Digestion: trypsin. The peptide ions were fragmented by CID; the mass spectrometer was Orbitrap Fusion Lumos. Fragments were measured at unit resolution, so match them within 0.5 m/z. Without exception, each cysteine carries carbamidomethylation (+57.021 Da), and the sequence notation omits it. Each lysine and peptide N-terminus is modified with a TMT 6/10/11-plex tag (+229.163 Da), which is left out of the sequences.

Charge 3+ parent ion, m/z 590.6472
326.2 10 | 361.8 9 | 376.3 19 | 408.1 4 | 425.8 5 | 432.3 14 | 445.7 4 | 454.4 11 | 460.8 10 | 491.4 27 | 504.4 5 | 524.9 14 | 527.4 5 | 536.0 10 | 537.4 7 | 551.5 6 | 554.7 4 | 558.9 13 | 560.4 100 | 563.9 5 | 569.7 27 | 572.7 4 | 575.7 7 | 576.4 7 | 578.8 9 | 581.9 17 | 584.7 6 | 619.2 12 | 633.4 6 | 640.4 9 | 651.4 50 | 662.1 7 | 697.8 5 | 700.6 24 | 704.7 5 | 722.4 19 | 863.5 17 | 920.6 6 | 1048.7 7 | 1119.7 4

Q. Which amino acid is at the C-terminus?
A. Lysine (K).

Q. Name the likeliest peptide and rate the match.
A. VQATAYGQACDK
Assignment confidence: 0.99

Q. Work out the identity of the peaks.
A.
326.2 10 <y3++> | 361.8 9 <y4++> | 376.3 19 <y1> | 408.1 4 <?> | 425.8 5 <y5++> | 432.3 14 <b6++> | 445.7 4 <?> | 454.4 11 <y6++> | 460.8 10 <b7++> | 491.4 27 <y2> | 504.4 5 <?> | 524.9 14 <b8++> | 527.4 5 <?> | 536.0 10 <y7++> | 537.4 7 <?> | 551.5 6 <b9-H2O++> | 554.7 4 <?> | 558.9 13 <?> | 560.4 100 <b9++> | 563.9 5 <?> | 569.7 27 <?> | 572.7 4 <?> | 575.7 7 <?> | 576.4 7 <?> | 578.8 9 <?> | 581.9 17 <?> | 584.7 6 <precursor-H2O+++> | 619.2 12 <?> | 633.4 6 <y3-H2O> | 640.4 9 <b10++> | 651.4 50 <y3> | 662.1 7 <?> | 697.8 5 <b11++> | 700.6 24 <b5> | 704.7 5 <?> | 722.4 19 <y4> | 863.5 17 <b6> | 920.6 6 <b7> | 1048.7 7 <b8> | 1119.7 4 <b9>

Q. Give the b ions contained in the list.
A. b5, b6, b7, b8, b9, b10 and b11.